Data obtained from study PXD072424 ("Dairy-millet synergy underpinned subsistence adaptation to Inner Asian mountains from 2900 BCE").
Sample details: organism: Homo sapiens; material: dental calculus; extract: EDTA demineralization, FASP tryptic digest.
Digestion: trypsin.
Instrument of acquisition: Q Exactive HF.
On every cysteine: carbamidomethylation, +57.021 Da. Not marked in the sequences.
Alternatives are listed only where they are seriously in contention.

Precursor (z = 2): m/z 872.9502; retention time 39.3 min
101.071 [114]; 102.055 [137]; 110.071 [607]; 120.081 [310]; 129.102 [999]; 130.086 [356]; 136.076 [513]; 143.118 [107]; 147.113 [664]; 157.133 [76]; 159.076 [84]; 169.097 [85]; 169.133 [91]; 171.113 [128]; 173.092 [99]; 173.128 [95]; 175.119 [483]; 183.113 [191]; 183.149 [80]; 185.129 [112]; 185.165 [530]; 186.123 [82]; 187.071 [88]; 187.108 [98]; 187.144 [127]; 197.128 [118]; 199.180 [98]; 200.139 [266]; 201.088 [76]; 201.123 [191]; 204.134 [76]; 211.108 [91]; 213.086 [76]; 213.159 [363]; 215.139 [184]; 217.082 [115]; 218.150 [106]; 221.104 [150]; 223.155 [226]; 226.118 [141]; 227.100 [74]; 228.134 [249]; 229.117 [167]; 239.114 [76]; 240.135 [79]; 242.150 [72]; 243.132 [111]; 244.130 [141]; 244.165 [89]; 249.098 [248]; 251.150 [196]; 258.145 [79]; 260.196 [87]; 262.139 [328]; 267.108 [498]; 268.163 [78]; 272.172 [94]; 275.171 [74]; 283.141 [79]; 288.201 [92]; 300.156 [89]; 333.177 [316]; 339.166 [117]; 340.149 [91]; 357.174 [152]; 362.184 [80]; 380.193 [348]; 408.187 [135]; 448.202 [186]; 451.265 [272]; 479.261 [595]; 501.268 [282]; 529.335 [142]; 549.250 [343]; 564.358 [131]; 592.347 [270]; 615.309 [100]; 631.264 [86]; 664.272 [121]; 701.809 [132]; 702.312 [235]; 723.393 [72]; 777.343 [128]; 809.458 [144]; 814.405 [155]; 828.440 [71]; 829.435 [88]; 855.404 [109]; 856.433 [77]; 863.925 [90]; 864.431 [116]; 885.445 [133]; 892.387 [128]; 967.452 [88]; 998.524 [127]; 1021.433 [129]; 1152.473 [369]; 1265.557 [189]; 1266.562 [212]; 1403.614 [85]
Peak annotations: y1-H2O 129.102; y1 147.113; imm. Y 136.076; y1-NH3 130.086; y5 501.268; a2 200.139; b2 228.134; y2-NH3 201.123; y9 814.405; b3 357.174; imm. E 102.055; y10 885.445; y11 998.524; b3-H2O 339.166; p-NH3²⁺ 864.431; a1 101.071; y2 218.150; y6 615.309; b2-NH3 211.108; b3-NH3 340.149; y3-NH3 258.145; internal ANP 283.141; y3 275.171; internal LAG 242.150
Putative IDs:
#1 QVEYAGVLAGAANPEGAK (prob. 95%)
Calculated monoisotopic mass: 1743.8792 Da | Error: +3.8 ppm | Precursor neutral mass: 1743.886 Da | Residues whose order the peaks leave open: Q1-V2, Y4-V7, G10-A12, P14-E15